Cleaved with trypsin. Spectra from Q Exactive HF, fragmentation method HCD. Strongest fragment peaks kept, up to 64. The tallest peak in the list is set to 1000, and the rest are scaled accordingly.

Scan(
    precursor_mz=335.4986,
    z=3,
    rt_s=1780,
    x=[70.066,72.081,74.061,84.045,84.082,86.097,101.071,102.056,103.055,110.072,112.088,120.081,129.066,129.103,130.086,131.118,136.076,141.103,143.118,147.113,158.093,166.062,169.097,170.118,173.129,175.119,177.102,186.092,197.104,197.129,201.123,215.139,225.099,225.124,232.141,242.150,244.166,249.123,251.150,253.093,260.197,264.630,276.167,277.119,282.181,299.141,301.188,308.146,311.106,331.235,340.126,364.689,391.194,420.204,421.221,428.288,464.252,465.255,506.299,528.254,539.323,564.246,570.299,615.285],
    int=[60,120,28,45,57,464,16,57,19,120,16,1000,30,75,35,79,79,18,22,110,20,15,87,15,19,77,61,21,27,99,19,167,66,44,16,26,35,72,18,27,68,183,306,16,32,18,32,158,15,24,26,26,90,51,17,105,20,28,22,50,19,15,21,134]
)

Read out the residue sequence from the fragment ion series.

The neutral mass of the precursor (m/z 335.4986, 3+) is 1003.474 Da.

y series, C-terminal residue first, counted from water plus a proton (19.018):
y1 175.119: +156.101 = R
y2 276.167: +101.048 = T
y3 391.194: +115.027 = D
y4 528.254: +137.060 = H
y5 615.285: +87.031 = S
Remainder from the last y ion to MH+: 389.20 = a gap that this step does not resolve

Putting the steps together: [gap 389.20]SHDTR. This is not a full sequence.

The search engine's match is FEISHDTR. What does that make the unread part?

FEI accounts for the 389.20 gap (calc. 389.195).
Calculated mass 1003.472 Da; observed 1003.474 Da.

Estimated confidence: confident, 99%
Peak identities:
74.061 → immonium T
84.045 → immonium E-H2O
86.097 → immonium L/I
102.056 → immonium E
110.072 → immonium H
112.088 → immonium R-NH3
120.081 → immonium F
158.093 → y1-NH3
173.129 → int. IS-CO
175.119 → y1
197.104 → int. SH-CO
201.123 → int. IS
225.099 → int. SH
249.123 → a2
253.093 → int. HD
264.630 → y4²⁺
276.167 → y2
277.119 → b2
299.141 → y5-H2O²⁺
308.146 → y5²⁺
340.126 → int. SHD
364.689 → y6²⁺
391.194 → y3
420.204 → y7-H2O²⁺
528.254 → y4
615.285 → y5